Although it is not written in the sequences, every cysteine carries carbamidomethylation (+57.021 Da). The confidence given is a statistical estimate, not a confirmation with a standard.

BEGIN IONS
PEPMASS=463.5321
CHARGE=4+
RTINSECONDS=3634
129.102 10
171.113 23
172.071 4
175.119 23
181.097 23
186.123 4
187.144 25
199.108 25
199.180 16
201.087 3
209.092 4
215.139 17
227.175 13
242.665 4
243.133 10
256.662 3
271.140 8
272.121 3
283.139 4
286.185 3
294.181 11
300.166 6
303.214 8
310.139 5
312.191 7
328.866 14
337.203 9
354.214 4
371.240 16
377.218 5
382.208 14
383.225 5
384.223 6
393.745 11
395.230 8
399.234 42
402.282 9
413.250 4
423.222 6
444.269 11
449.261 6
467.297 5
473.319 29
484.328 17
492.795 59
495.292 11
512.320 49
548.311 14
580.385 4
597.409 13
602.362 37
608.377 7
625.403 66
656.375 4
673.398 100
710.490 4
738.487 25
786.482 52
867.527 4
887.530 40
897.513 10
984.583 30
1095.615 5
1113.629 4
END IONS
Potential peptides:
  KGNVILLEPTIAEAVKR (0.99)
Modified residues: none
Formula: C83H147N23O24
Mass error: +0.2 ppm
Intensity explained: 91%
Cleavages seen: 15 of 16
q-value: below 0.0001
Measured neutral mass: 1850.099 Da
Matched peaks: y1 175.119 | y2 303.214 | y3 402.282 | y4 473.319 | y5 602.362 | y6 673.398 | y6^2 337.203 | y7 786.482 | y7^2 393.745 | y8 887.530 | y8^2 444.269 | y9 984.583 | y9^2 492.795 | y9^3 328.866 | y10 1113.629 | b2 186.123 | b3 300.166 | b4 399.234 | b5 512.320 | b5^2 256.662 | b6 625.403 | b7 738.487 | b8 867.527 | y2-17 286.185 | y6-17 656.375 | y10-18 1095.615 | y10-18^2 548.311 | b3-17 283.139 | b4-17 382.208 | b5-17 495.292 | b6-17 608.377 | a4 371.240 | a6 597.409 | a7 710.490 | internal-AV 171.113 | internal-GN 172.071 | internal-PT-18 181.097 | internal-TI-28 187.144 | internal-PT 199.108 | internal-IL-28 199.180 | internal-AE 201.087 | internal-TI 215.139 | internal-IL 227.175 | internal-LE 243.133 | internal-GNV 271.140 | internal-PTI-18 294.181 | internal-PTI 312.191 | internal-PTIA 383.225 | internal-GNVI 384.223

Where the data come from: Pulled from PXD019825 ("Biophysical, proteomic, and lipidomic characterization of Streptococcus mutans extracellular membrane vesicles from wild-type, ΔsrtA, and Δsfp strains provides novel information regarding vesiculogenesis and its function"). The sample was sourced from Streptococcus mutans serotype C. Experimental condition: material: cytoplasmic membrane; medium: Terleckyj defined medium; genotype: srtA deletion. Digested with trypsin. These spectra were measured on Q Exactive HF.